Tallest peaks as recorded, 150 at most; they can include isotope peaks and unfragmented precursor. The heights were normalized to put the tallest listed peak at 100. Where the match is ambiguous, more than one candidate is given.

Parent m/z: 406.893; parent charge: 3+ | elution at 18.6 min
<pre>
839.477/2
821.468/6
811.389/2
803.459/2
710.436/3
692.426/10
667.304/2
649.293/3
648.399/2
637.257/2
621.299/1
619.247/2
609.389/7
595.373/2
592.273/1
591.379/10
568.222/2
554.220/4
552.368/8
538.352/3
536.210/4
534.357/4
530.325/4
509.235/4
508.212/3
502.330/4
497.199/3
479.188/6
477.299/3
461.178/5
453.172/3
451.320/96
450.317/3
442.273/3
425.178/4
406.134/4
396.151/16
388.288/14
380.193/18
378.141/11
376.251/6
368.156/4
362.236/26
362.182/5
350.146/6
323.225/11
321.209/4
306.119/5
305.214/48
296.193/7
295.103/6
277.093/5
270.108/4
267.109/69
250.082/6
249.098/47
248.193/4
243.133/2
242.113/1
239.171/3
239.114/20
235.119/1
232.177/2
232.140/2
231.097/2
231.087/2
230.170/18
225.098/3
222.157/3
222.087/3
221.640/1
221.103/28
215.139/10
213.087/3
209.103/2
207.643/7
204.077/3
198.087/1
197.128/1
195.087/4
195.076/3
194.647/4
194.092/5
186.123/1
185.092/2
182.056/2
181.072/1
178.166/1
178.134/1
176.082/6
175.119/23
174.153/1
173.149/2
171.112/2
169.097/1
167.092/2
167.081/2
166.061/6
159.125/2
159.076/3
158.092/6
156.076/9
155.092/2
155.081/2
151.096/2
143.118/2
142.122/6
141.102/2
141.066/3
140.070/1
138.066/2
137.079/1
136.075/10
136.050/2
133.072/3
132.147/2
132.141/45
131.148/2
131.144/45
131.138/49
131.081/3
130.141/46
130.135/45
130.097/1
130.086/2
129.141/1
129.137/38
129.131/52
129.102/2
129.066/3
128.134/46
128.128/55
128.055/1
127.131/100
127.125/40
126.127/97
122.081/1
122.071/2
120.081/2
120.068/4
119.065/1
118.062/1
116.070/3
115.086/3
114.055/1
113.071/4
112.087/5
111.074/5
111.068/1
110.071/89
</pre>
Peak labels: y1 at 451.320, y2 at 552.368, y3 at 609.389, y4 at 710.436, y5 at 839.477, b2 at 243.133, b3 at 380.193, b4 at 509.235, b6 at 667.304, y2-18 at 534.357, y3-18 at 591.379, y3-18^2 at 296.193, y4-18 at 692.426, y5-18 at 821.468, b3-18 at 362.182, b5-18 at 592.273, b6-18 at 649.293, a2 at 215.139, internal HET-18 at 350.146, internal HET at 368.156, internal EHE-18 at 378.141, internal EHE at 396.151, internal HETG at 425.178, internal EHET at 497.199, imm. H at 110.071, cleaved tag at 305.214, tag reporter at 126.127, tag reporter at 127.125, tag reporter at 127.131, tag reporter at 128.128, tag reporter at 128.134, tag reporter at 129.131, tag reporter at 129.137, tag reporter at 129.141, tag reporter at 130.135, tag reporter at 130.141, tag reporter at 131.138, tag reporter at 131.144, tag reporter at 131.148, tag reporter at 132.141, tag reporter at 132.147, imm. H iso1 at 111.074
Top candidate: IEHETGTK(tmtpro), very high, 99%
Calculated monoisotopic mass: 1217.6577 Da | Backbone bonds with an ion: 6 of 7 | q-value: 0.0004 | From protein: Insulin-like growth factor 2 mRNA-binding protein 2 (Igf2bp2, Q5SF07) | Position in protein: 293-300 | Taxon: Mus musculus | Residues whose order the peaks leave open: I1-E2

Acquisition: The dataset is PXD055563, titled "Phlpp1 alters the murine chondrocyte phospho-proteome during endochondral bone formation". This one is from Mus musculus. The proteins had been digested by trypsin. Instrument for these spectra: Orbitrap Fusion Lumos.